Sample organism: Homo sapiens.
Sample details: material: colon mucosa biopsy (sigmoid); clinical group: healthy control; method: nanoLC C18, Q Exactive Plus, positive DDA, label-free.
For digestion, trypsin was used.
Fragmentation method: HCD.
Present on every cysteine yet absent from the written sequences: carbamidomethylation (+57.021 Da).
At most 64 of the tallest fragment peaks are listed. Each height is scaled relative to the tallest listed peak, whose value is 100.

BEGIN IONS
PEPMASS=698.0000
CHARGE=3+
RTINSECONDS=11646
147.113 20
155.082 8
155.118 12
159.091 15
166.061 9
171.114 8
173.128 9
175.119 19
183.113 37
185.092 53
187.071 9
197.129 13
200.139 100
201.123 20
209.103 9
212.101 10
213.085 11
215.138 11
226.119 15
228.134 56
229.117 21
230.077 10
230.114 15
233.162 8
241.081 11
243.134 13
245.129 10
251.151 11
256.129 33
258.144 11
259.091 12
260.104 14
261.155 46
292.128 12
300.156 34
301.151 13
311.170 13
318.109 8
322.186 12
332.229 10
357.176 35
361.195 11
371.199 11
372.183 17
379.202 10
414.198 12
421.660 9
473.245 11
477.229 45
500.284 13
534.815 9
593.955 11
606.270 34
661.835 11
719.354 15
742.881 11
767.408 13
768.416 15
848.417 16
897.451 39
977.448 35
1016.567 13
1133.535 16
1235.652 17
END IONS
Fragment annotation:
147.11,y1
200.14,a2
228.13,b2
230.11,y4-H2O++
261.16,y2
300.16,int. IAD
301.15,int. TQA
357.18,int. AGVE
372.18,y3-H2O
414.20,b4
477.23,y4
606.27,y5
719.35,y6
977.45,y8
1133.54,y10
Possible sequences:
  NIADLMTQAGVEELESENK as its M+1 isotope: 85%
Modifications: none | Molecular formula: C86H143N23O35S | Calculated mass: 2089.9838 Da | Protein's organism: Homo sapiens | Observed mass: 2090.978 Da (M+1 peak) | Order taken from the database: N1-I2, A3-D4, L5-A9, G10-V11, S16-E17